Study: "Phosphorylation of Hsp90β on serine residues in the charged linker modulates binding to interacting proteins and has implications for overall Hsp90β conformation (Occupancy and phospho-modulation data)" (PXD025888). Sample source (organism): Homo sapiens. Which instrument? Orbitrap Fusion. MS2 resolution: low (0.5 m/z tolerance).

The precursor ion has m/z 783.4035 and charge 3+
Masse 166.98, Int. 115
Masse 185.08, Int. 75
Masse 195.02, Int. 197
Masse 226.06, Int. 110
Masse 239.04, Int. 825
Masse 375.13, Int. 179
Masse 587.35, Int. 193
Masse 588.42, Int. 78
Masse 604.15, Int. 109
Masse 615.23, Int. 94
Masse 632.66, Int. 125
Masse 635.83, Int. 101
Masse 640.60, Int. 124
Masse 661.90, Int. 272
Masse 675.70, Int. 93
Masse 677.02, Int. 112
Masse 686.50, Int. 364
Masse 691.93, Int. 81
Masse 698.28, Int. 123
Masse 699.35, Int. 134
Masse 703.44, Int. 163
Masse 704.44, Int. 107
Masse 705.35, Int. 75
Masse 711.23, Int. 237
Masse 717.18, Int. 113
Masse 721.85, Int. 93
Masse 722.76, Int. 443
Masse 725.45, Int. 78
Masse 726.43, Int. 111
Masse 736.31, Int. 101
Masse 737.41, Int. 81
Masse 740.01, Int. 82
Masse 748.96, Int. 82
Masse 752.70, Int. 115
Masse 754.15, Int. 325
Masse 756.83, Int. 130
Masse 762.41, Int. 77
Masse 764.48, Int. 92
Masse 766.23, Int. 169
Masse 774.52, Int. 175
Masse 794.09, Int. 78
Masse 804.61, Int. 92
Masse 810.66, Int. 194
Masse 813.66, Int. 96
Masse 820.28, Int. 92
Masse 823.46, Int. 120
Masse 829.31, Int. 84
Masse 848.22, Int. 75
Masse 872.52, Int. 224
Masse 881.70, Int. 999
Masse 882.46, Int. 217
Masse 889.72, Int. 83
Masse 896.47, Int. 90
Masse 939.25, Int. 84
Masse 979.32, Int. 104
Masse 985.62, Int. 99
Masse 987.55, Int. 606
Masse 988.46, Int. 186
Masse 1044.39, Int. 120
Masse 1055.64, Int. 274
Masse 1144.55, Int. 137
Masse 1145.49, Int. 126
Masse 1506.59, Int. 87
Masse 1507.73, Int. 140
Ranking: not identified
Measured neutral mass: 2347.189 Da